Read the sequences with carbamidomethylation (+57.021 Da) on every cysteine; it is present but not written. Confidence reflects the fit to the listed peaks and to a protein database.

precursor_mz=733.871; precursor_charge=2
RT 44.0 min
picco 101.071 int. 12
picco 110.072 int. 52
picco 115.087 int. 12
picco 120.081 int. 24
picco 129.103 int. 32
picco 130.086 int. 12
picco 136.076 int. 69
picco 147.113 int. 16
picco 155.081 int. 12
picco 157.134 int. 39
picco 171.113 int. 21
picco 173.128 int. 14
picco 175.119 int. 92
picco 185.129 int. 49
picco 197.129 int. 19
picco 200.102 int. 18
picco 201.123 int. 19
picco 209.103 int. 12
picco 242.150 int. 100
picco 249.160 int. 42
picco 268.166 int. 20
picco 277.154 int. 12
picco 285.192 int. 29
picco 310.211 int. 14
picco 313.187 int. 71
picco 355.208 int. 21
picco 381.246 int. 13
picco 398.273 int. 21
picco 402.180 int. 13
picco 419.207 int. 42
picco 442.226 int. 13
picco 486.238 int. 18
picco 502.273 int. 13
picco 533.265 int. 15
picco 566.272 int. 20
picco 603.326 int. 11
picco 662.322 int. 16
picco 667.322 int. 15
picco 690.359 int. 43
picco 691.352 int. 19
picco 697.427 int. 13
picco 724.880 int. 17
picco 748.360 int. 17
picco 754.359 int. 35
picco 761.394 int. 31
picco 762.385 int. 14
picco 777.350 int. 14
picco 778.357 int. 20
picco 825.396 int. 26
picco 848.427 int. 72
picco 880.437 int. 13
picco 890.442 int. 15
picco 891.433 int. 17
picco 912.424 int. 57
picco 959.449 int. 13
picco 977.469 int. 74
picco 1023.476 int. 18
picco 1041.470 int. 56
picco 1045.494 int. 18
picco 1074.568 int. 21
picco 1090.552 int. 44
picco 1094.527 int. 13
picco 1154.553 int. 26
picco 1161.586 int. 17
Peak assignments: 175.119 (y1), 419.207 (y3), 566.272 (y4), 667.322 (y5), 754.359 (y6), 825.396 (y7), 912.424 (y8), 1041.470 (y9), 1154.553 (y10), 242.150 (b3), 313.187 (b4), 355.208 (y3-64), 402.180 (y3-17), 603.326 (y5-64), 690.359 (y6-64), 761.394 (y7-64), 848.427 (y8-64), 977.469 (y9-64), 1090.552 (y10-64), 1161.586 (y11-64), 101.071 (a2), 285.192 (a4), 120.081 (imm(F))
Proposed peptide: AGLALESASTFPM(ox)R 0.99
Modified residues: oxidation on M13
Explained intensity: 53%
Cleavages seen: 10 of 13
Protein match: Methyltransferase type 11 domain-containing protein (FRAAL0865, Q0RSD1)
Location: 175-188
Taxon: Frankia alni
Neutral mass: 1465.727 Da

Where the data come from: Source organism: Frankia alni ACN14a. Sample conditions: strain: ACN14a. Digestion of the proteins employed trypsin. Recorded on Q Exactive.